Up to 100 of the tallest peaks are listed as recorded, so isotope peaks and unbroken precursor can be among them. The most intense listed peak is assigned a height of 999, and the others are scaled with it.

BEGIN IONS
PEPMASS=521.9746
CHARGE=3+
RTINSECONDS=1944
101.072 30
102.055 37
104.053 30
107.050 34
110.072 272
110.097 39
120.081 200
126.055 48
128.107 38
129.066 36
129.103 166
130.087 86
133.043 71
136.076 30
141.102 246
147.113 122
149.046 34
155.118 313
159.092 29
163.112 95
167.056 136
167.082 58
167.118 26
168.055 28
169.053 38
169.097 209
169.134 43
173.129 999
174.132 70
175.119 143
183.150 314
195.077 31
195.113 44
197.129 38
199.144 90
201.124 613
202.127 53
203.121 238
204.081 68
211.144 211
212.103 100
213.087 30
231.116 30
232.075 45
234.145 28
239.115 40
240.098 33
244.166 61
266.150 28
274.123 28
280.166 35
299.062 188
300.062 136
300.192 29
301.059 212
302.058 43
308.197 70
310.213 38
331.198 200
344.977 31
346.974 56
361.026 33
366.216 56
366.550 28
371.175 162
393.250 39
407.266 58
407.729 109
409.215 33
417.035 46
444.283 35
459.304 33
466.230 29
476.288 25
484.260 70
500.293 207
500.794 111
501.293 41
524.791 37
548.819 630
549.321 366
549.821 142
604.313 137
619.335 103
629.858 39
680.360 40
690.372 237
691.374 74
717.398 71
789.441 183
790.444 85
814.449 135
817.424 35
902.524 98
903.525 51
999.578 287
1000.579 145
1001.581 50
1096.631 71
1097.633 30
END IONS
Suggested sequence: SIVPAPPLVAC[Carbamidomethyl]VK[Carbamidomethyl]R
Match probability: 0.90
PTMs: carbamidomethylation on C11 and carbamidomethylation on K13
Chemical formula: C70H122N20O18S
Calculated mass: 1562.8967 Da
Precursor mass error: +3.4 ppm
Intensity explained: 47%
Backbone bonds with an ion: 10 of 13
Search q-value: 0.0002
Neutral mass: 1562.902 Da
Marked peaks: 133.043 imm C(cam); 173.129 a2; 174.132 a2 iso1; 175.119 y1; 201.124 b2; 202.127 b2 iso1; 266.150 int. PAP; 300.192 b3; 308.197 int. PPL; 310.213 int. IVP; 407.266 int. PPLV; 459.304 y3; 476.288 int. PAPPL; 500.293 y8++; 500.794 y8++ iso1; 501.293 y8++ iso2; 548.819 y9++; 549.321 y9++ iso1; 549.821 y9++ iso2; 619.335 y4; 690.372 y5; 691.374 y5 iso1; 789.441 y6; 790.444 y6 iso1; 902.524 y7; 903.525 y7 iso1; 999.578 y8; 1000.579 y8 iso1; 1001.581 y8 iso2; 1096.631 y9; 1097.633 y9 iso1

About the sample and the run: Sample species: Equus caballus. The sample: material: synovial fluid; extract: native (no depletion). Enzymatic digestion was performed using trypsin. Mass spectrometer used: Q Exactive.